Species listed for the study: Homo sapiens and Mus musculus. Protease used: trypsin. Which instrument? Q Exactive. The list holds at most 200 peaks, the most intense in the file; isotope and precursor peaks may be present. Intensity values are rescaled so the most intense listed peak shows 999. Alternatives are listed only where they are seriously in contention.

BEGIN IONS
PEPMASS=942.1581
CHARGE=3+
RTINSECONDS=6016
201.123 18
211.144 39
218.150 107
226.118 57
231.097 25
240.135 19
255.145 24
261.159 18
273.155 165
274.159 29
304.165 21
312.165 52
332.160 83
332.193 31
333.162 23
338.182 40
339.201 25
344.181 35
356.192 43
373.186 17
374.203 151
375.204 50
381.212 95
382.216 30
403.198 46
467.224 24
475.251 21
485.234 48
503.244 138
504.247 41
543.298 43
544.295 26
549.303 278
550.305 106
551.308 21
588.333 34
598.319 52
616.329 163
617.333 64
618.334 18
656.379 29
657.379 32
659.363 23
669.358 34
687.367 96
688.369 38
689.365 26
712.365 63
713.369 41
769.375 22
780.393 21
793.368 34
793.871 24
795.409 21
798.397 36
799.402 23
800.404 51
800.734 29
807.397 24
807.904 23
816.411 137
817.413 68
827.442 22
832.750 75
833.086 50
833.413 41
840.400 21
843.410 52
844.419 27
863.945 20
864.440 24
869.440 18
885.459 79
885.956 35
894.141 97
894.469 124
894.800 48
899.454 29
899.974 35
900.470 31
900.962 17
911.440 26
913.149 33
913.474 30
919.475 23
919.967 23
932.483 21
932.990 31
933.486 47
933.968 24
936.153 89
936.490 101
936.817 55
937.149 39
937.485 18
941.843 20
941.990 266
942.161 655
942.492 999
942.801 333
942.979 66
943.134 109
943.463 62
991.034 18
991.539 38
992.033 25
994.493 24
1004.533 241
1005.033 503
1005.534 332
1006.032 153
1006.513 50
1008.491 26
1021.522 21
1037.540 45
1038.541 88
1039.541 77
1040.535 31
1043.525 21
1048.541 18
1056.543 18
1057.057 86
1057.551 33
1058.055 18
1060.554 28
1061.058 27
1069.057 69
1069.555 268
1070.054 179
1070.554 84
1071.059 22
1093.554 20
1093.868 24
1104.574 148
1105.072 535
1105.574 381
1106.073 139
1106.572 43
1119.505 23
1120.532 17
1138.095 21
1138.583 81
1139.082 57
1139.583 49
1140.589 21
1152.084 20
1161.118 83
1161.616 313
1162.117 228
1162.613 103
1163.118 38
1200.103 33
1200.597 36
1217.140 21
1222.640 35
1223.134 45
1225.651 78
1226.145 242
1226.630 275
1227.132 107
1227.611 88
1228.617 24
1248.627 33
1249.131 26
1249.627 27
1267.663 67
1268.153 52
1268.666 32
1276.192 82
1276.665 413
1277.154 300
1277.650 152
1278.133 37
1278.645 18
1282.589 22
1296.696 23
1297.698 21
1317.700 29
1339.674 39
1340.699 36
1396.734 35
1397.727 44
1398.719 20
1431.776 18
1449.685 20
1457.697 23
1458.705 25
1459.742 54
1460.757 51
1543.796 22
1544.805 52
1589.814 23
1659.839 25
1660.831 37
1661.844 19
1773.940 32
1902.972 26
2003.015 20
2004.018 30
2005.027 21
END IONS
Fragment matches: 201.12 = y2-NH3; 218.15 = y2; 255.15 = b3-H2O; 273.16 = b3; 274.16 = b3 iso1; 332.16 = int. YPA; 333.16 = int. YPA iso1; 344.18 = b7++; 356.19 = b4-H2O; 374.20 = b4; 375.20 = b4 iso1; 381.21 = y3; 382.22 = y3 iso1; 403.20 = int. PAYA; 475.25 = a5; 485.23 = b5-H2O; 503.24 = b5; 504.25 = b5 iso1; 549.30 = y5; 550.31 = y5 iso1; 551.31 = y5 iso2; 588.33 = a6; 598.32 = b6-H2O; 616.33 = b6; 617.33 = b6 iso1; 618.33 = b6 iso2; 669.36 = b7-H2O; 687.37 = b7; 688.37 = b7 iso1; 712.37 = y6; 713.37 = y6 iso1; 798.40 = b8-H2O; 799.40 = b8-H2O iso1; 807.40 = y14++; 807.90 = y14++ iso1; 816.41 = b8; 817.41 = b8 iso1; 843.41 = y7; 844.42 = y7 iso1; 863.95 = y15++; 864.44 = y15++ iso1; 899.45 = y16++; 932.48 = b18-H2O++; 932.99 = b18-NH3++; 933.49 = b18-NH3++ iso1; 936.15 = parent-NH3+++; 936.49 = parent-NH3+++ iso1; 936.82 = parent-NH3+++ iso2; 937.15 = parent-NH3+++ iso3; 991.03 = b19++; 991.54 = b19++ iso1; 992.03 = b19++ iso2; 1004.53 = y18++; 1005.03 = y18++ iso1; 1005.53 = y18++ iso2; 1006.03 = y18++ iso3; 1043.53 = y9; 1056.54 = b20++; 1060.55 = y19-NH3++; 1061.06 = y19-NH3++ iso1; 1069.06 = y19++; 1069.56 = y19++ iso1; 1070.05 = y19++ iso2; 1070.55 = y19++ iso3; 1104.57 = y20++; 1105.07 = y20++ iso1; 1105.57 = y20++ iso2; 1106.07 = y20++ iso3; 1138.10 = b21++; 1161.12 = y21++; 1161.62 = y21++ iso1; 1162.12 = y21++ iso2; 1162.61 = y21++ iso3; 1217.14 = y22-NH3++; 1225.65 = y22++; 1226.15 = y22++ iso1; 1267.66 = y23-NH3++; 1457.70 = y13; 1458.71 = y13 iso1
Rank 1: SGKTELAEPIAIRPTSETVMYPAYAK as its M+1 isotope
Estimated confidence: 0.30
Not ruled out: none close
Measured neutral mass: 2823.452 Da (M+1 peak)